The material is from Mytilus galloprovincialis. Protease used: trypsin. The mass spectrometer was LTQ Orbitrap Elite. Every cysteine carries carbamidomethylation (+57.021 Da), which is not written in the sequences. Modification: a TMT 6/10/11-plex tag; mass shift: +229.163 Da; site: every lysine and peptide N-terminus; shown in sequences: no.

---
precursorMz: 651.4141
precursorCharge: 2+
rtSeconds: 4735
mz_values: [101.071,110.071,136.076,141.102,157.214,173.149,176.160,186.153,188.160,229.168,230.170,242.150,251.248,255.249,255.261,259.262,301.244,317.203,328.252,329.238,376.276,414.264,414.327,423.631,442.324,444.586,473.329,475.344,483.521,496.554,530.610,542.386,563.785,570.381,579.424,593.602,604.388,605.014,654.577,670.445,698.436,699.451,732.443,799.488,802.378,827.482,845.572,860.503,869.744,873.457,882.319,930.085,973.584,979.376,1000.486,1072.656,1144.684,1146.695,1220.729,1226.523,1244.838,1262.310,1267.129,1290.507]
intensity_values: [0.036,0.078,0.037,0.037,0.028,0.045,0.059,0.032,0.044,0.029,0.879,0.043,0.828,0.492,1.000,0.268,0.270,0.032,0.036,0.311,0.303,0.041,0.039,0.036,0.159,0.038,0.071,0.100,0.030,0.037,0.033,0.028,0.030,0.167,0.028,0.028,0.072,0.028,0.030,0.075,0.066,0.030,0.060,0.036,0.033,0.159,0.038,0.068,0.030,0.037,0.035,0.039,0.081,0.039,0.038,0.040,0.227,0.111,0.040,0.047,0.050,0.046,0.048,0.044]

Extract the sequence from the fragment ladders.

In neutral form, the 2+ precursor at m/z 651.4141 has a mass of 1300.814 Da.

From the C-terminus, the y series, with water plus one proton (19.018) as its origin:
y1 376.276: +357.258 = K(+229.16)
y2 475.344: +99.068 = V
y3 604.388: +129.044 = E
y4 732.443: +128.055 = Q
y5 860.503: +128.060 = Q
y6 973.584: +113.081 = L/I
Last y ion to MH+: 328.24 = V with the terminal +229.16

We read the b series from the N-terminus, starting from a proton (1.007):
b1 329.238: +328.231 = V with the terminal +229.16
b2 442.324: +113.086 = L/I
b3 570.381: +128.057 = Q
b4 698.436: +128.055 = Q
b5 827.482: +129.046 = E
Remaining mass between the last b ion and MH+ - H2O: 456.33 = a gap, perhaps K(+229.16) + V

The peptide assignment is VIQQEVK, for which the calculated mass is 1300.812 Da. The steps do not tell L from I, so the letters chosen there are not shown by the ladders.

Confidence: 0.99
Peak labels: {"230.170": "whole tag", "329.238": "b1", "376.276": "y1", "301.244": "a1", "570.381": "b3", "442.324": "b2", "827.482": "b5", "475.344": "y2", "973.584": "y6", "670.445": "a4", "604.388": "y3", "860.503": "y5", "698.436": "b4", "732.443": "y4", "414.327": "a2", "101.071": "imm Q", "799.488": "a5", "542.386": "a3"}